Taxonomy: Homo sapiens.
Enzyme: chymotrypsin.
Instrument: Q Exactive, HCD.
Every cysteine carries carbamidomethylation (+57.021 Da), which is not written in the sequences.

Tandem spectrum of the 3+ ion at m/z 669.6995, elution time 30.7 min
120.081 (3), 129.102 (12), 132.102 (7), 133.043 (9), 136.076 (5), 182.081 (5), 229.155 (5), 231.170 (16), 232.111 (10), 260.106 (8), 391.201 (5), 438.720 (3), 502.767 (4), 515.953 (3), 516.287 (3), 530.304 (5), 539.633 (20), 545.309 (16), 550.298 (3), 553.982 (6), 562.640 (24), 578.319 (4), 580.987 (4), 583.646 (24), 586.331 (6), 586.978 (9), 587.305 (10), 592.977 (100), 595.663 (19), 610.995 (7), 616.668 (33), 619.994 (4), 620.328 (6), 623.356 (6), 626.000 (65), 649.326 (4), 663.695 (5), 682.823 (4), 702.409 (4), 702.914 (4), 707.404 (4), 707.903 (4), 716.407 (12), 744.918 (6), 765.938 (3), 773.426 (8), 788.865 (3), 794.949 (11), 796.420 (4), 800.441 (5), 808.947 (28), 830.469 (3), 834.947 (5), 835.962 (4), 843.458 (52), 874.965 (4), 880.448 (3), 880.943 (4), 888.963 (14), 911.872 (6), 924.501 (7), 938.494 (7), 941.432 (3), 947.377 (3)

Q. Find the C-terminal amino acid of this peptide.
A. Leucine or isoleucine (L/I).

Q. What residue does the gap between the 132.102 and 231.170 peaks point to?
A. gap=99.068; residue=valine (V); residue mass=99.068

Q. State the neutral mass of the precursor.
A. 2006.077 Da. Working: subtract the proton mass 1.00728 from the m/z, then multiply by 3.

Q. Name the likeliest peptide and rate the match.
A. FSRRAEEKIKSVGGACVL (prob. 99%)

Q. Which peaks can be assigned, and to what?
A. 120.081 immonium F | 132.102 y1 | 133.043 immonium C(cam) | 231.170 y2 | 391.201 y3 | 438.720 b7++ | 502.767 b8++ | 539.633 y15+++ | 550.298 b9-H2O++ | 623.356 b10++ | 663.695 prec-H2O+++ | 707.404 b12-H2O++ | 707.903 b12-H2O++ isotope | 716.407 b12++ | 744.918 b13++ | 773.426 b14++ | 800.441 b15-NH3++ | 808.947 b15++ | 880.448 b16-NH3++ | 880.943 b16-NH3++ isotope | 888.963 b16++ | 938.494 b17++